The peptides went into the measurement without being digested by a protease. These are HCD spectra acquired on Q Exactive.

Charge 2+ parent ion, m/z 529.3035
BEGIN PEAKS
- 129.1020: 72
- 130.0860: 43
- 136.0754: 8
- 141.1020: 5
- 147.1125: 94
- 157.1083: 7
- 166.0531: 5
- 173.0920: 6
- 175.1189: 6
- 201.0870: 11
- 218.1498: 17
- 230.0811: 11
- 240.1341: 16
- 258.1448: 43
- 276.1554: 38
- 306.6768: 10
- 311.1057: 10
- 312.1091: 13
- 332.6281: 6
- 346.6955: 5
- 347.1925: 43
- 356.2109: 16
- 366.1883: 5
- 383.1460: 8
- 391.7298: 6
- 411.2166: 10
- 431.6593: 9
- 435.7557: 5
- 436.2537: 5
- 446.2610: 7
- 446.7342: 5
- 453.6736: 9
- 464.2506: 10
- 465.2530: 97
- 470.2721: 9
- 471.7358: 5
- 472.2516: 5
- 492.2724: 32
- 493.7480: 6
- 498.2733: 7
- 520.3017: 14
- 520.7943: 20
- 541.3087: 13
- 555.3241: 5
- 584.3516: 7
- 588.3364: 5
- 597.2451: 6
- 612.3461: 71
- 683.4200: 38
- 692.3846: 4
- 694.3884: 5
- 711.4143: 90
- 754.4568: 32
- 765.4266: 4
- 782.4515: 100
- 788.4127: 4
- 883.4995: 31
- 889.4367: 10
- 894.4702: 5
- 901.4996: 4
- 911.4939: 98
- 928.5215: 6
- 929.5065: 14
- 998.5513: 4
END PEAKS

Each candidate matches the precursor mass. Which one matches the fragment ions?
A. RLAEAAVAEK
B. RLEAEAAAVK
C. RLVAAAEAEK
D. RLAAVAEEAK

A = RLAEAAVAEK. Matched ions (b and y): 16 for A, 6 for B, 10 for C and 8 for D.

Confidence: 0.99
Peak assignments:
y(1): 147.11
y(2): 276.16
y(3): 347.19
y(4): 446.26
y(6): 588.34
y(8): 788.41
y(9): 901.50
b(4): 470.27
b(5): 541.31
b(6): 612.35
b(6)^2: 306.68
b(7): 711.41
b(7)^2: 356.21
b(8): 782.45
b(8)^2: 391.73
b(9): 911.49
y(1)-18: 129.10
y(1)-17: 130.09
y(2)-18: 258.14
b(7)-17: 694.39
b(8)-17: 765.43
b(9)-17: 894.47
a(6): 584.35
a(7): 683.42
a(8): 754.46
a(9): 883.50
p-18^2: 520.30
p-17^2: 520.79
AE-28 internal: 173.09
AE internal: 201.09